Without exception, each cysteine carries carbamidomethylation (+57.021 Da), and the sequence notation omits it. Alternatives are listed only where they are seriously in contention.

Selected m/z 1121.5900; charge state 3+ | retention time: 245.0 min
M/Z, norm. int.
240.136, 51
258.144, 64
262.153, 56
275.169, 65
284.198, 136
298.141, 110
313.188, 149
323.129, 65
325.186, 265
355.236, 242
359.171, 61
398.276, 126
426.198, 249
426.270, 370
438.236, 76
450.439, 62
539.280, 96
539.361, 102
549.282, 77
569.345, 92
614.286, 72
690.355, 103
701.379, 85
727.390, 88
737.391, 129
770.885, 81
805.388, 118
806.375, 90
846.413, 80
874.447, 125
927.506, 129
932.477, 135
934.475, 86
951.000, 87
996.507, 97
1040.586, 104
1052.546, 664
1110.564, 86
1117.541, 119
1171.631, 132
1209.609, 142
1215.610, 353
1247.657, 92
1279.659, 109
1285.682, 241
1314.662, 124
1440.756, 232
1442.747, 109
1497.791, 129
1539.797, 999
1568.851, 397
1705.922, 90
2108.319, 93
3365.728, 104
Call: GVAEKTVLELMNPEAQLPQVYPFAADLYQK, strong
Modifications: none
Calculated monoisotopic mass: 3361.7268 Da
Precursor mass error: +6.3 ppm
Matched intensity: 50%
From protein: Ras GTPase-activating-like protein IQGAP1 (IQGAP1, P46940)
Location: 402-431
Taxon: Homo sapiens
Measured neutral mass: 3361.748 Da
Fragment annotation: y13 1539.797, y9 1052.546, y10 1215.610, internal PQV 325.186, internal PEAQ 426.198, b12 1285.682, internal AQL 313.188, y21-H2O++ 1209.609, b11 1171.631, y6 737.391, b9 927.506, y11 1314.662, internal PEA 298.141, y12 1442.747, b10 1040.586, internal PEAQL 539.280, y3 438.236, y2 275.169, y2-NH3 258.144

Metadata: The sample was taken from Homo sapiens. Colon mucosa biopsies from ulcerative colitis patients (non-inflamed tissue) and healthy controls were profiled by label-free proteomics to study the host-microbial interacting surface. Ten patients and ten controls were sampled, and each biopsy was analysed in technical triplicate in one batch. Recorded for this sample: material: colon mucosa biopsy (sigmoid); clinical group: ulcerative colitis (non-inflamed tissue); method: nanoLC C18, Q Exactive Plus, positive DDA, label-free. Enzymatic digestion was performed using trypsin. Fragmentation mode: HCD.